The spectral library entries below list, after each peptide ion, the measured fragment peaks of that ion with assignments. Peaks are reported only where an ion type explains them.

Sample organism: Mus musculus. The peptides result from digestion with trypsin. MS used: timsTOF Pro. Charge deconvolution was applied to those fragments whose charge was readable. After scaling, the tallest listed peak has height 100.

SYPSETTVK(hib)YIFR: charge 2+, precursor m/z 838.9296
322.188; 1.3% = y2
516.231; 2.0% = int PSETT
546.213; 1.1% = b5-H2O
598.331; 2.2% = y4
615.296; 1.9% = int PSETTV
812.465; 10.8% = y5
847.383; 2.0% = b8-H2O
911.542; 1.8% = y6
1012.581; 4.1% = y7
1113.634; 5.8% = y8
1408.754; 5.8% = y11-H2O
1426.756; 100.0% = y11
1589.826; 2.3% = y12
1676.854; 34.2% = parent
Posterior probability: 90%

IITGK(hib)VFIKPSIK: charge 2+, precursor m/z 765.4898
347.232; 1.6% = y3
373.210; 2.0% = int TGK(hib)
444.283; 7.5% = y4
572.376; 5.8% = y5
599.376; 3.6% = b5
698.449; 1.8% = b6
832.527; 8.3% = y7
845.509; 1.4% = b7
931.601; 5.1% = y8
958.594; 2.5% = b8
1145.732; 1.5% = y9
1202.752; 2.1% = y10
1303.802; 21.0% = y11
1416.886; 4.0% = y12
1529.967; 100.0% = parent
Posterior probability: 90%

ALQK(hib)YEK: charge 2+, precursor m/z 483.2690
276.156; 1.5% = y2
313.186; 4.6% = b3
343.198; 1.4% = int QK(hib)
439.219; 7.9% = y3
456.281; 1.1% = int LQK(hib)
474.264; 2.9% = parent-H2O^2
507.246; 1.4% = int K(hib)YE
527.321; 3.9% = b4
619.342; 1.1% = int LQK(hib)Y
635.346; 2.2% = y4-H2O
653.353; 36.5% = y4
662.387; 1.3% = a5
690.381; 2.7% = b5
763.394; 5.2% = y5-H2O
781.411; 100.0% = y5
802.398; 1.3% = b6-NH3
819.428; 7.0% = b6
876.484; 1.9% = y6-H2O
894.495; 21.9% = y6
Posterior probability: 90%